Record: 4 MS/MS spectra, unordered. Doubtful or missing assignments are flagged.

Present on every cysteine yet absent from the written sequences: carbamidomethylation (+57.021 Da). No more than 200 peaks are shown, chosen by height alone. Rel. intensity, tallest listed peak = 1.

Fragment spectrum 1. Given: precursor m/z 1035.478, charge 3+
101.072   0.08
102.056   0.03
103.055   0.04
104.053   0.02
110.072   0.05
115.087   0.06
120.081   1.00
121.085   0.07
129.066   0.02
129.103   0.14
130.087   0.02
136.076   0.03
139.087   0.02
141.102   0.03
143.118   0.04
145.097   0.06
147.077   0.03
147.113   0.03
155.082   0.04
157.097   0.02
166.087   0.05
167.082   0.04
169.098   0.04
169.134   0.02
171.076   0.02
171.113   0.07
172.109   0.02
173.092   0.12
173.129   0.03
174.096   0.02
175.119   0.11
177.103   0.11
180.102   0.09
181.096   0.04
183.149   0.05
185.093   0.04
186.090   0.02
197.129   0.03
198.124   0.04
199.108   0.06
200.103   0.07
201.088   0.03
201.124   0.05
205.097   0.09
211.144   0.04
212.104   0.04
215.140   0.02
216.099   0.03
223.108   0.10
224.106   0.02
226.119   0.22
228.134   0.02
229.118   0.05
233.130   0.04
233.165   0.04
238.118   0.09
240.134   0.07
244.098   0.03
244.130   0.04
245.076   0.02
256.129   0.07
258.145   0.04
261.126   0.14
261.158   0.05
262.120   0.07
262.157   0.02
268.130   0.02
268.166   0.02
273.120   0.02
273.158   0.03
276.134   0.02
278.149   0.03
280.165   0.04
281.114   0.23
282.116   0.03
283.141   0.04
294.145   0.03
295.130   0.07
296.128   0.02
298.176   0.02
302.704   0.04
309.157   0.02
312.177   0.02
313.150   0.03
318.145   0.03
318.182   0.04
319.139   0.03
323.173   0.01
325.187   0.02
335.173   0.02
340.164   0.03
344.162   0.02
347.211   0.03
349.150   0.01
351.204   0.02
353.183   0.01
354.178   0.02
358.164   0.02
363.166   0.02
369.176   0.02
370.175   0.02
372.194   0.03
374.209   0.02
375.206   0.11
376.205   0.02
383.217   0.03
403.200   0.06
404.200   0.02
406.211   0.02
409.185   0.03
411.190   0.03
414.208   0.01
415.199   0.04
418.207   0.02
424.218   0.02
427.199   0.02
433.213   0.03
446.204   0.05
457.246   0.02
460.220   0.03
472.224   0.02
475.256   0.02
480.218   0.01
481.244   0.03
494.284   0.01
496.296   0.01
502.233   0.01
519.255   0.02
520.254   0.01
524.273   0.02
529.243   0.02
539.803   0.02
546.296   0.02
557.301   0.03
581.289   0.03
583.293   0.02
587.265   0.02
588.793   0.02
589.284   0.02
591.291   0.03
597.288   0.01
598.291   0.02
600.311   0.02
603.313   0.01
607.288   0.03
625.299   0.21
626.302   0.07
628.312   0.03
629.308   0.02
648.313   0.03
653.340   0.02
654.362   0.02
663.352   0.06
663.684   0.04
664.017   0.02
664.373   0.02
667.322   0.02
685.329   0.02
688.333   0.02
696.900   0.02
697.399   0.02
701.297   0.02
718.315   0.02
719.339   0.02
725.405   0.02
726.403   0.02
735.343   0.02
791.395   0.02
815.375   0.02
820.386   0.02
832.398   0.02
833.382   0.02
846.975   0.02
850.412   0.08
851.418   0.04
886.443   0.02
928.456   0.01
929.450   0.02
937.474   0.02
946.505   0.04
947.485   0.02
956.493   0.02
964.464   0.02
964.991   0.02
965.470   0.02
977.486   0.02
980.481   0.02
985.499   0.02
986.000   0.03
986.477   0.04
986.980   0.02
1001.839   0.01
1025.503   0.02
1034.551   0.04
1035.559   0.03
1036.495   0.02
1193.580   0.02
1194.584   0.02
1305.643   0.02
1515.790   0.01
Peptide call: LM[+15.9949]ITAGPGQAS[+79.9663]PAPYGQTNGFVPQPTGFGF
Reliability: uncertain
Alternative assignments: LM[+15.9949]ITAGPGQASPAPYGQT[+79.9663]NGFVPQPTGFGF, outside chance; LM[+15.9949]ITAGPGQASPAPY[+79.9663]GQTNGFVPQPTGFGF, outside chance
The site of the modification is ambiguous.
Measured neutral mass: 3103.412 Da
Identified fragments (top candidate):
immonium Q: 101.072
immonium M: 104.053
immonium F: 120.081
immonium F 13C: 121.085
immonium Y: 136.076
y1: 166.087
b2-CH4SO: 197.129
y2-H2O: 205.097
int(GPG): 212.104
y2: 223.108
int(AGP): 226.119
a2: 233.130
int(PTG-H2O): 238.118
int(PTG): 256.129
b2: 261.126
int(GFG): 262.120
int(TNG): 273.120
int(PGQ): 283.141
int(PYG): 318.145
int(NGF): 319.139
int(PQP): 323.173
int(VPQ): 325.187
int(GPGQ): 340.164
int(YGQ): 349.150
int(PGQA): 354.178
int(TGFG): 363.166
y3: 370.175
b3: 374.209
int(PTGF): 403.200
int(PTGF) 13C: 404.200
y4-H2O: 409.185
int(NGFV): 418.207
int(PQPT): 424.218
y4: 427.199
int(M[+15.9949]ITA): 433.213
int(PYGQ): 446.204
b4-H2O: 457.246
int(PTGFG): 460.220
b4: 475.256
int(PQPTG): 481.244
b5: 546.296
b6: 603.313
y6-H2O: 607.288
y6: 625.299
y6 13C: 626.302
int(PQPTGF): 628.312
y7-H2O: 735.343
y8-H2O: 832.398
y8-NH3: 833.382
y8: 850.412
y8 13C: 851.418
b10: 956.493
b11-H3PO4: 1025.503
b13-H3PO4: 1193.580
b13-H3PO4 13C: 1194.584

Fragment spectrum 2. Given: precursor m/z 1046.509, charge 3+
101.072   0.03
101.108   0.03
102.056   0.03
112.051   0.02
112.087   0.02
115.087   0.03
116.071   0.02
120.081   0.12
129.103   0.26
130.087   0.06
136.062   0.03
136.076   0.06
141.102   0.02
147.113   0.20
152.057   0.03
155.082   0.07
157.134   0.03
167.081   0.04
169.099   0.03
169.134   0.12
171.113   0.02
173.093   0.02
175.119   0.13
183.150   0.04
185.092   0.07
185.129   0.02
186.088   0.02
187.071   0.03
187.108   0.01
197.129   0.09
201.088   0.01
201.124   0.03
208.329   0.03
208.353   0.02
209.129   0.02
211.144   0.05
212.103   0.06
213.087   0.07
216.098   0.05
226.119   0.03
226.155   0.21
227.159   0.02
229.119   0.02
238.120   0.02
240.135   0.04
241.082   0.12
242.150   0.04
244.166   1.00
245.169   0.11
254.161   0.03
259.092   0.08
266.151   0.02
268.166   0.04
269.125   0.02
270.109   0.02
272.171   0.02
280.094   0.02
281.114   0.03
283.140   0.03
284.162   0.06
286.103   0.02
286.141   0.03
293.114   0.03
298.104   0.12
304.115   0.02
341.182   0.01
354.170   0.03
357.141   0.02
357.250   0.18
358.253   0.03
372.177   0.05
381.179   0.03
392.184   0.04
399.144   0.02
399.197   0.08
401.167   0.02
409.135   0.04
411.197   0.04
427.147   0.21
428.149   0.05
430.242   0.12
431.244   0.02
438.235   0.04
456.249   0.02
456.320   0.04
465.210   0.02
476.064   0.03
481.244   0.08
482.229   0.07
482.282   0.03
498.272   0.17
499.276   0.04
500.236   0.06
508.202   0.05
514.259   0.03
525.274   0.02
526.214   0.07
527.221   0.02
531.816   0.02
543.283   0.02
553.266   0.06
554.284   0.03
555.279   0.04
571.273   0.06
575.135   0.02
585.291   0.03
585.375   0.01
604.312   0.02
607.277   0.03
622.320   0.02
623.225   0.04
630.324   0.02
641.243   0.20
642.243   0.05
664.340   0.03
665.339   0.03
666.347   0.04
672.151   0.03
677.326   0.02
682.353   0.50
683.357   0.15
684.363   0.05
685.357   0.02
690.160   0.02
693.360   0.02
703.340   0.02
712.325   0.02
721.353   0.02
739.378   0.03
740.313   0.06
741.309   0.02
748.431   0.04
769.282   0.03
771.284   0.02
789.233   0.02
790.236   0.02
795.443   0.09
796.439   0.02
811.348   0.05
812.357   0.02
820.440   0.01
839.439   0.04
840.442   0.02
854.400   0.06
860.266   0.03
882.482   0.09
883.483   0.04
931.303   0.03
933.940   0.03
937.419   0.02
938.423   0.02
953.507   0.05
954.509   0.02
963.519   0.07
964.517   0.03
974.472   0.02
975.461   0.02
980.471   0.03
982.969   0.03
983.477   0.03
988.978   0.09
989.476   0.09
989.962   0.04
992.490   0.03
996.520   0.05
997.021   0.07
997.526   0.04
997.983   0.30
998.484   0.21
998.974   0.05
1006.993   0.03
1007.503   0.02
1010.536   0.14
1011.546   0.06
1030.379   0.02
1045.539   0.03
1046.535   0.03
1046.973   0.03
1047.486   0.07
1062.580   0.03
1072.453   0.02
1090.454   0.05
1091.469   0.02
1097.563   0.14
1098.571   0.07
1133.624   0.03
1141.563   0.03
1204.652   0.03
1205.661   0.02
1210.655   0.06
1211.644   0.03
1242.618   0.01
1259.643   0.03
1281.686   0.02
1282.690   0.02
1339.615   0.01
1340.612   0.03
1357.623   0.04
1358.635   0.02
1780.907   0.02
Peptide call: SPS[+79.9663]PGTLANANPGLPVSDTALSGASLPSPPER
Reliability: uncertain
Alternative assignments: S[+79.9663]PSPGTLANANPGLPVSDTALSGASLPSPPER, outside chance; SPSPGT[+79.9663]LANANPGLPVSDTALSGASLPSPPER, outside chance
The site of the modification is ambiguous.
Organism: Neurospora crassa
Measured neutral mass: 3136.505 Da
Identified fragments (top candidate):
immonium E: 102.056
immonium R-NH3: 112.087
b2-H2O: 167.081
y1: 175.119
b2: 185.092
int(SGA): 216.098
int(PVS-H2O): 266.151
int(PGL): 268.166
int(NPG): 269.125
int(ANP): 283.140
int(PVS): 284.162
int(SDT-H2O): 286.103
int(SDT): 304.115
y4-NH3: 481.244
y4: 498.272
y4 13C: 499.276
int(PVSDT): 500.236
int(PVSDTA): 571.273
y5: 585.291
b7-H3PO4: 622.320
y6-H2O: 664.340
y6-H2O 13C: 665.339
y6: 682.353
y6 13C: 683.357
y6 13C2: 684.363
b8-H3PO4: 693.360
y7: 795.443
y7 13C: 796.439
y8: 882.482
y8 13C: 883.483
y9: 953.507
y9 13C: 954.509
b11-H3PO4: 992.490
y10: 1010.536
y10 13C: 1011.546
b11-H2O: 1072.453
b11: 1090.454
y11: 1097.563
y11 13C: 1098.571
y12: 1210.655
b14-H3PO4: 1259.643
y13: 1281.686
y13 13C: 1282.690
b14-H2O: 1339.615
b14-NH3: 1340.612
b14: 1357.623
b14 13C: 1358.635
y18: 1780.907

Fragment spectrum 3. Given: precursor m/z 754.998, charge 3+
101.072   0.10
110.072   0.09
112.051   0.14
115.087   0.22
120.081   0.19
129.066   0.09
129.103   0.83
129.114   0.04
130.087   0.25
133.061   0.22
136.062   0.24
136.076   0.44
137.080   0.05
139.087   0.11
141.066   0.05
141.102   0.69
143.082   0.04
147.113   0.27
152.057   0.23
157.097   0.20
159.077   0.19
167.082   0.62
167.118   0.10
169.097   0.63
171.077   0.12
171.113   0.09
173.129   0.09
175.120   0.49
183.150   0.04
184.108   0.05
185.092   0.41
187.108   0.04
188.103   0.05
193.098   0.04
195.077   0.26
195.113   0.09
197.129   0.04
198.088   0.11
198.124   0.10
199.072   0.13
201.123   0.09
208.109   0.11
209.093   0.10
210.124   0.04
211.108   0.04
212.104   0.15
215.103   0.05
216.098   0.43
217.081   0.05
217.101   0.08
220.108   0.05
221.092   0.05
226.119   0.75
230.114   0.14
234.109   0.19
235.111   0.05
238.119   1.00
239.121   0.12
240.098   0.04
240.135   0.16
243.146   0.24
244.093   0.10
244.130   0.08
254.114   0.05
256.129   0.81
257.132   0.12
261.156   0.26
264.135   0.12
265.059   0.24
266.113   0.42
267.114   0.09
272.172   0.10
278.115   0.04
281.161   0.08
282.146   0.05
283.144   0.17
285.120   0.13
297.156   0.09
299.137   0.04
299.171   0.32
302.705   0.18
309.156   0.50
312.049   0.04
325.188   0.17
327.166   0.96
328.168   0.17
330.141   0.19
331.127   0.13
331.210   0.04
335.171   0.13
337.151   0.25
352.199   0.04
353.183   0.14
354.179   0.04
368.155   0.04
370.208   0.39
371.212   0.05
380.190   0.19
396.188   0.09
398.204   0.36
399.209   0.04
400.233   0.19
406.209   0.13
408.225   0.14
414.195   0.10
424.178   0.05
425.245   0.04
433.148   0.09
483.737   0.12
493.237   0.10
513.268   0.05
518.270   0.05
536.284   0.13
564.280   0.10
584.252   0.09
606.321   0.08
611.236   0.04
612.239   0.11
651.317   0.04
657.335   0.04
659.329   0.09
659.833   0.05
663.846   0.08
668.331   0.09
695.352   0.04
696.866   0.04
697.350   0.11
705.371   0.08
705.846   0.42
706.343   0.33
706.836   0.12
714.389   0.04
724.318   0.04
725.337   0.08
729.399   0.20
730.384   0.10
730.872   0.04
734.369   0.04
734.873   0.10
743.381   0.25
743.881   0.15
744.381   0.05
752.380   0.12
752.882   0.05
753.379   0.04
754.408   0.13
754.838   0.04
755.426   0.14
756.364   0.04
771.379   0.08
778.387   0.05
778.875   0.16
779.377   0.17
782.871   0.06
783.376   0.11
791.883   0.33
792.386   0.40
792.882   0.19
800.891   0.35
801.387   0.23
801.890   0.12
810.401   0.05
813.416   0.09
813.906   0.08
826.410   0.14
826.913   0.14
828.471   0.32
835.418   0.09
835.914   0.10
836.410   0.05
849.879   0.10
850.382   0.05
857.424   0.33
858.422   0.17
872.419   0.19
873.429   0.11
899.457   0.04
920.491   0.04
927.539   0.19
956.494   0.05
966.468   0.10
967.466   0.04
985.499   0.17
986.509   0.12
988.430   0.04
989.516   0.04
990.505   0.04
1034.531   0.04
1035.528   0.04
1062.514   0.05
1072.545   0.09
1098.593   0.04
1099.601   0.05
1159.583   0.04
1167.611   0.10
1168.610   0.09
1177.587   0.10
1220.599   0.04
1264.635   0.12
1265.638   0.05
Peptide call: APSAAPS[+79.9663]PAASS[+79.9663]TSLRDQFNK
Reliability: outside chance
Alternative assignments: APSAAPS[+79.9663]PAAS[+79.9663]STSLRDQFNK, outside chance; APSAAPS[+79.9663]PAASSTS[+79.9663]LRDQFNK, outside chance; APSAAPS[+79.9663]PAASST[+79.9663]SLRDQFNK, outside chance
The site of the modification is ambiguous.
Organism: Neurospora crassa
Measured neutral mass: 2261.972 Da
Identified fragments (top candidate):
immonium Q: 101.072
immonium F: 120.081
y1-H2O: 129.103
immonium R: 129.114
y1-NH3: 130.087
a2: 141.102
y1: 147.113
b2: 169.097
int(SAA-H2O): 212.104
int(SAA): 230.114
b3-H2O: 238.119
b3-H2O 13C: 239.121
int(AAP): 240.135
y2-H2O: 243.146
y2-NH3: 244.130
b3: 256.129
b3 13C: 257.132
y2: 261.156
a4: 299.171
b4-H2O: 309.156
b4: 327.166
b4 13C: 328.168
a5: 370.208
a5 13C: 371.212
b5-H2O: 380.190
b5: 398.204
b5 13C: 399.209
y3: 408.225
int(APS[+79.9663]P): 433.148
y4-H2O: 518.270
y4: 536.284
b7-H3PO4: 564.280
y5: 651.317
y12-H3PO4++: 668.331
y14-H3PO4++: 752.380
y14-H3PO4++ 13C: 752.882
y14-H3PO4++ 13C2: 753.379
y7: 920.491
y8-H2O: 989.516
y8-NH3: 990.505
y10-H3PO4: 1177.587
y11-H3PO4: 1264.635
y11-H3PO4 13C: 1265.638

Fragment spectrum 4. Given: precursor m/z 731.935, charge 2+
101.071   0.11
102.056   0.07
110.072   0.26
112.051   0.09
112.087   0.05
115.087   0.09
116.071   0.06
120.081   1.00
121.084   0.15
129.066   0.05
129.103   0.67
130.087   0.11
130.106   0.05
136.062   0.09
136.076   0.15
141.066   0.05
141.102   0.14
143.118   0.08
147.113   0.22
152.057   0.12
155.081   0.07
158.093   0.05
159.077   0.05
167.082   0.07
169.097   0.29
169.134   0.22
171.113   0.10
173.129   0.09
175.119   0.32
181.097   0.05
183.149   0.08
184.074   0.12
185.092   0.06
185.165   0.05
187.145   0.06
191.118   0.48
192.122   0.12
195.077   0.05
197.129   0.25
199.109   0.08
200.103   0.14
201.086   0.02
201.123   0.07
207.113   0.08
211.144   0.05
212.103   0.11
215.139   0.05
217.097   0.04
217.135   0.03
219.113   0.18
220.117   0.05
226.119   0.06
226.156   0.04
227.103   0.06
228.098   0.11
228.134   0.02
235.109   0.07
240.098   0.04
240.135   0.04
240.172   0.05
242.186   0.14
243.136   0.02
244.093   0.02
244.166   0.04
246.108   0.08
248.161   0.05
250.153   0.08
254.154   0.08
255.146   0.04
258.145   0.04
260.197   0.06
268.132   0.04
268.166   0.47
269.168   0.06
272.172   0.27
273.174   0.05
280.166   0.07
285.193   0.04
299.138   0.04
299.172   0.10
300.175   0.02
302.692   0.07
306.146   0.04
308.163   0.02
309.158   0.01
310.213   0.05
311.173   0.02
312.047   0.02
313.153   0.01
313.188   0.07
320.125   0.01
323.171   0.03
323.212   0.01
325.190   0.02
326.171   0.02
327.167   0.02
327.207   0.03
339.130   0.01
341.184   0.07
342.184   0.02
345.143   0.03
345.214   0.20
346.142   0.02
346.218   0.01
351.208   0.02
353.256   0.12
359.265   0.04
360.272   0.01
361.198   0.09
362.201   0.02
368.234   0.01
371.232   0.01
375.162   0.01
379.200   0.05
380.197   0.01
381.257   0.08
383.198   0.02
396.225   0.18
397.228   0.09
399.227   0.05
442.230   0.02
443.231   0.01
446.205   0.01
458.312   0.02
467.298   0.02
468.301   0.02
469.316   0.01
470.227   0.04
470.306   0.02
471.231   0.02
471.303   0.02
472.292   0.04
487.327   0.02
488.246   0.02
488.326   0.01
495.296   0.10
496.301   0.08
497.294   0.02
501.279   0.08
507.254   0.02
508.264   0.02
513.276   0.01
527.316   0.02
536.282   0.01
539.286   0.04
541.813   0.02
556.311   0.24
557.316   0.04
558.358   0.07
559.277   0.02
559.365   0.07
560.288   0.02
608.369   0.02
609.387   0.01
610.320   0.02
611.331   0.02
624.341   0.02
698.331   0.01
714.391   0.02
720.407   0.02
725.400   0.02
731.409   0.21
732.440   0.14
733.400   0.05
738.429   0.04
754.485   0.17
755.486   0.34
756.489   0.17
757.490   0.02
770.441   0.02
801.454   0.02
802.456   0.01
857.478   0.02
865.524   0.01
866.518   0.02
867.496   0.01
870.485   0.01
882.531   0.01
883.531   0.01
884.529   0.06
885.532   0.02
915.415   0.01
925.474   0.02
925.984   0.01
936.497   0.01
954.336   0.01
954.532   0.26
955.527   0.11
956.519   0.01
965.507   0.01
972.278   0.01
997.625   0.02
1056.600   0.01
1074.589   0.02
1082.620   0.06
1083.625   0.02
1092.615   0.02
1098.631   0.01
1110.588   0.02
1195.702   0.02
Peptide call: APVIKPSTLPNPTK
Reliability: secure
Modified residues: none
Backbone bonds with an ion: 10 of 13
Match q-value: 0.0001
Organism: Neurospora crassa
Measured neutral mass: 1461.855 Da
Identified fragments:
y1-H2O: 129.103
y1-NH3: 130.087
y1-H2O 13C: 130.106
a2: 141.102
y1: 147.113
b2: 169.097
a3: 240.172
y2: 248.161
b3-H2O: 250.153
b3: 268.166
b3 13C: 269.168
y3-H2O: 327.207
y3: 345.214
y3 13C: 346.218
y4-NH3: 442.230
y5-NH3: 539.286
y10++: 541.813
y5: 556.311
y5 13C: 557.316
y7: 770.441
y8: 857.478
y9: 954.532
y9 13C: 955.527
y10: 1082.620
y10 13C: 1083.625
y11: 1195.702

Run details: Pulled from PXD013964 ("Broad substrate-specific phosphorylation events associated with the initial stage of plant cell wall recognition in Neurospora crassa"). Origin (species): Neurospora crassa. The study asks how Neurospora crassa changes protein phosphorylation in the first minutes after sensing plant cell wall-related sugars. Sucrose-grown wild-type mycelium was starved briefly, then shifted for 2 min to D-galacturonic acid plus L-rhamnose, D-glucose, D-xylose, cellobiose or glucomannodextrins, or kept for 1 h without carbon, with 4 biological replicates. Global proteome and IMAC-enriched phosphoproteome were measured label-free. The sample was digested using trypsin. Instrument used: Q Exactive.